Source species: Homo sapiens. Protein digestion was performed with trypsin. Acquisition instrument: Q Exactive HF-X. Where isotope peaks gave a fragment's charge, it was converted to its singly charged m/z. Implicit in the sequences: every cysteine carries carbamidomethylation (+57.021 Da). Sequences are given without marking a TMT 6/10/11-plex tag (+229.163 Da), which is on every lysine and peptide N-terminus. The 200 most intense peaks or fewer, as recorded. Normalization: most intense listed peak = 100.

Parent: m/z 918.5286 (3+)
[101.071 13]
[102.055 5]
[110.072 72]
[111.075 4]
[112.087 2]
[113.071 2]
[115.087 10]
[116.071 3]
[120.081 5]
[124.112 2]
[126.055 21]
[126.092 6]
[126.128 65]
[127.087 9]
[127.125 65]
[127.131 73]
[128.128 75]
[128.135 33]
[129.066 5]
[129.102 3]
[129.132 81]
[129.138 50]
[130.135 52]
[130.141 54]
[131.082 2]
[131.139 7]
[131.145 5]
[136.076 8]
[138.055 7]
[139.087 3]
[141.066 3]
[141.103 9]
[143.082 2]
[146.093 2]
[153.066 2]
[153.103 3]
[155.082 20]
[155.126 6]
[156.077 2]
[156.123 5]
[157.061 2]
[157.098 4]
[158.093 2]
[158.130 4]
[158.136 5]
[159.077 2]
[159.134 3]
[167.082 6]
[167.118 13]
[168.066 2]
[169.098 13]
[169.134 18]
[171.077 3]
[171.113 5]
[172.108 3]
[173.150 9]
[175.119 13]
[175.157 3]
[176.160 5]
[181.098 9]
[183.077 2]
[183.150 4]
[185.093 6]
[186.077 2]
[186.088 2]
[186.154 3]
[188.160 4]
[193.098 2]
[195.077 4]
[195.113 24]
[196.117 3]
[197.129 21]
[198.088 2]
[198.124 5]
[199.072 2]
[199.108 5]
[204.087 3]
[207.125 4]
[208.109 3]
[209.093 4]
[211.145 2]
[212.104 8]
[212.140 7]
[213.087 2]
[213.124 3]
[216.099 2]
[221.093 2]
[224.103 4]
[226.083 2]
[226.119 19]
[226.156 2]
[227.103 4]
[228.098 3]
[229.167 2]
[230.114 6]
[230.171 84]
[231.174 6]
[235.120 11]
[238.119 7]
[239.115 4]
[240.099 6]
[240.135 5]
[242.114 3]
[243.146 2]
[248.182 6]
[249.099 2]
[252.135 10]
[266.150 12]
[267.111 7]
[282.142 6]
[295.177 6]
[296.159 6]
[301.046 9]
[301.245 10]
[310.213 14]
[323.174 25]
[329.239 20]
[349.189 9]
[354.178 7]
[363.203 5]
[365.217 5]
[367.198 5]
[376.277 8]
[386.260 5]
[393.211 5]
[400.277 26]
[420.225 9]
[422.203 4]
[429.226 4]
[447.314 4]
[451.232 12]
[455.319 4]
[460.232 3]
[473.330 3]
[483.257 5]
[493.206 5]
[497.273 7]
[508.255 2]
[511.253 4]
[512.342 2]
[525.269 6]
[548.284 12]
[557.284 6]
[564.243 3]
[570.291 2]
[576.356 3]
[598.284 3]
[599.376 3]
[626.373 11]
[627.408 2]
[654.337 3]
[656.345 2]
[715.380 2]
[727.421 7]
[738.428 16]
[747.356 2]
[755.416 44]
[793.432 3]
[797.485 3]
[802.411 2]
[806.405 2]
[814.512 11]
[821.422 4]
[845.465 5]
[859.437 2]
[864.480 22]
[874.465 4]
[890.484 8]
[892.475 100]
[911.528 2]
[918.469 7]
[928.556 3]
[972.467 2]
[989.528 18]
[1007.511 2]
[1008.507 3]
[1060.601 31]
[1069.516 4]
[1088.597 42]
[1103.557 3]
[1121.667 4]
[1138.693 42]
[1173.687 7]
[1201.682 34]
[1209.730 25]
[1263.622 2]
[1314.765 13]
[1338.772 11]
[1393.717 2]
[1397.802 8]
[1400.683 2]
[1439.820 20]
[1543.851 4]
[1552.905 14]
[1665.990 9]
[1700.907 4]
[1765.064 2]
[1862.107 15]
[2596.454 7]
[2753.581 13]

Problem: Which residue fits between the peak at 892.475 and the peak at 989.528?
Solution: Gap 97.053: proline (P), residue mass 97.053.

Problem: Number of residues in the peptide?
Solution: The peptide has 21 residues.

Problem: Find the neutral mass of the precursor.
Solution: The expression (m/z − 1.00728) × 3 evaluates to 2752.564 Da.

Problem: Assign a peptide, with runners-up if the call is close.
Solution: VAPEEHPVLLTEAPLNPKANR
Reliability: almost certain, 99%
Alternative assignments: none close

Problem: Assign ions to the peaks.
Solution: 892.475 = b6 | 230.171 = intact tag | 129.132 = tag reporter | 128.128 = tag reporter | 127.131 = tag reporter | 110.072 = imm H | 126.128 = tag reporter | 127.125 = tag reporter | 130.141 = tag reporter | 130.135 = tag reporter | 129.138 = tag reporter | 755.416 = b5 | 1138.693 = y8 | 1088.597 = b8 | 1201.682 = b9 | 128.135 = tag reporter | 1060.601 = a8 | 400.277 = b2 | 1209.730 = y9 | 864.480 = a6 | 197.129 = internal-PV | 329.239 = b1 | 1439.820 = y11 | 169.134 = internal-PV-CO | 989.528 = b7 | 1862.107 = y15 | 310.213 = internal-PVL | 1552.905 = y12 | 175.119 = y1 | 169.098 = internal-AP | 2753.581 = precursor | 1314.765 = b10 | 235.120 = internal-HP | 626.373 = b4 | 1338.772 = y10 | 814.512 = y5 | 301.245 = a1 | 141.103 = internal-AP-CO | 1665.990 = y13 | 212.104 = internal-NP | 1397.802 = b11-H2O | 727.421 = a5 | 1173.687 = a9 | 131.139 = tag reporter | 267.111 = internal-EH | 231.174 = intact tag 13C | 199.108 = internal-PE-CO | 131.145 = tag reporter | 102.055 = imm E | 493.206 = internal-PEEH | 239.115 = internal-EH-CO | 111.075 = imm H 13C | 209.093 = internal-PE-H2O | 1121.667 = y8-NH3 | 227.103 = internal-PE | 183.150 = internal-PL-CO | 874.465 = b6-H2O | 455.319 = internal-PK | 207.125 = internal-HP-CO | 797.485 = y5-NH3 | 928.556 = y6 | 186.088 = internal-AN | 112.087 = imm R-NH3 | 249.099 = internal-EH-H2O | 911.528 = y6-NH3 | 1765.064 = y14 | 211.145 = internal-PL | 158.093 = y1-NH3

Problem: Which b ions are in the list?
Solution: b1, b2, b4, b5, b6, b7, b8, b9 and b10.